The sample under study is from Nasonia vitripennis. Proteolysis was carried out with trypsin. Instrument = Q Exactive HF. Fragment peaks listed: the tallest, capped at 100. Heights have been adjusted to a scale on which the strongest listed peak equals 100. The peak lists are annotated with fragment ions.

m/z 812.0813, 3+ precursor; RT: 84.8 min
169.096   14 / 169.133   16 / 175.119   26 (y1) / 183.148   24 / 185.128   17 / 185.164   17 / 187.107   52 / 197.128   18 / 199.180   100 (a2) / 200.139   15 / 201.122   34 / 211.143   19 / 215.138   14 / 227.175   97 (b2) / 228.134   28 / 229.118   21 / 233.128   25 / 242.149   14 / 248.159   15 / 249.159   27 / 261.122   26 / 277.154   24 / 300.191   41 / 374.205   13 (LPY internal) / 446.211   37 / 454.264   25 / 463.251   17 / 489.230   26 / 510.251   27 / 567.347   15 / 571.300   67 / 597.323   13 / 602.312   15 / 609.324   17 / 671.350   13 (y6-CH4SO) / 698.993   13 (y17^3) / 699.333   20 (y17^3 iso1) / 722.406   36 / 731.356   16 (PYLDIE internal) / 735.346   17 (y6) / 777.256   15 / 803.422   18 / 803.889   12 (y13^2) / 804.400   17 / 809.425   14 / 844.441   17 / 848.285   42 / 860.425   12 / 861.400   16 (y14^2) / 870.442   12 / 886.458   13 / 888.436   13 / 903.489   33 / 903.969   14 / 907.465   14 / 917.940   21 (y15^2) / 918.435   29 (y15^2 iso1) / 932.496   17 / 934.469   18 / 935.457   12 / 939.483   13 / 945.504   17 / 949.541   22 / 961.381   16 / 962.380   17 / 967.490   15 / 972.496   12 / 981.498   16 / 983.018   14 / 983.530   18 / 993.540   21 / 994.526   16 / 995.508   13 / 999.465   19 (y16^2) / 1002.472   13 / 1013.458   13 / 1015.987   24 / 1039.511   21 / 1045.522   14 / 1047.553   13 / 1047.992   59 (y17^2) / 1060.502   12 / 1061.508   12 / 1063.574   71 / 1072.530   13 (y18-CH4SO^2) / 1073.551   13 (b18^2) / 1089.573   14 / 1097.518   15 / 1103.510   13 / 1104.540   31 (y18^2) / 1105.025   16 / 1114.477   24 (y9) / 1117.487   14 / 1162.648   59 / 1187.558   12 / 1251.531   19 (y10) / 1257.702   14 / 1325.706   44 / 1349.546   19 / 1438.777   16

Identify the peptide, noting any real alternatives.
LILPYLDIELHTYDLGM(ox)ENR (99%)